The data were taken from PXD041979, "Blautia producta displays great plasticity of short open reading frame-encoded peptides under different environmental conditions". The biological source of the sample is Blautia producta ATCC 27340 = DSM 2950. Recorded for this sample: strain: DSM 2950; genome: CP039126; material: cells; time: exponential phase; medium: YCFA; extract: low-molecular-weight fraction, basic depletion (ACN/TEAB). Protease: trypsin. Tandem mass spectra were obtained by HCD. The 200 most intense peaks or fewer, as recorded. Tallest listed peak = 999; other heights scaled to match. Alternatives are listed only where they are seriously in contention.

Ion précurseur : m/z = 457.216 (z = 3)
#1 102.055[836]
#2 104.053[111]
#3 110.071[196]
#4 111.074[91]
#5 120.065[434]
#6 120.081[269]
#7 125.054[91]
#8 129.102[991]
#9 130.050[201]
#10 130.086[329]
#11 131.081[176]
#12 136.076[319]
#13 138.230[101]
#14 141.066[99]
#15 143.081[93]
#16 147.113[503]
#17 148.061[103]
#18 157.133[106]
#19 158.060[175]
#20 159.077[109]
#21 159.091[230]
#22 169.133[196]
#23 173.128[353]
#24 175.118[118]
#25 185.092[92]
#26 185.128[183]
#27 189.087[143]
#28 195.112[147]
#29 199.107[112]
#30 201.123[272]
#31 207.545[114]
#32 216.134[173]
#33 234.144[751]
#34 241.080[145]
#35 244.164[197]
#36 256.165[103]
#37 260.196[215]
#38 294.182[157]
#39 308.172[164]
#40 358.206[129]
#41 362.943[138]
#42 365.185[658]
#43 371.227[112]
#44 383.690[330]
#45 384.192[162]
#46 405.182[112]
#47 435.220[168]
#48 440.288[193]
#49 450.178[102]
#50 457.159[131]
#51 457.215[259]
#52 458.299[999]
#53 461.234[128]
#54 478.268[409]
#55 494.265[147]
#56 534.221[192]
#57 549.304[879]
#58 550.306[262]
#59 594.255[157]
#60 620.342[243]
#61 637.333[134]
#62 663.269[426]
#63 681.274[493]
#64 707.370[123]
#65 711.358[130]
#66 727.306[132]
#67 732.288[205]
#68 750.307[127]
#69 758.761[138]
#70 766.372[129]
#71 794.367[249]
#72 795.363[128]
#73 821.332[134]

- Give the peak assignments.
  147.113: y1 +K, 234.144: y2 +S, 365.185: y3 +M, 478.268: y4 +L, 549.304: y5 +A, 620.342: y6 +A, 707.370: y7 +S, 405.182: b3 +KM[+15.9949]E, 534.221: b4 +E, 663.269: b5 +E, 821.332: b7 +SA, 129.102: y1-H2O, 130.086: y1-NH3, 216.134: y2-H2O, 732.288: b6-H2O, 457.215: prec+++, 256.165: int. AAL, 102.055: immonium E, 104.053: immonium M, 550.306: y5 iso1

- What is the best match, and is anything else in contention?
  KM[+15.9949]EEESAALMSK [very high]

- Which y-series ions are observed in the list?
  y1, y2, y3, y4, y5, y6 and y7.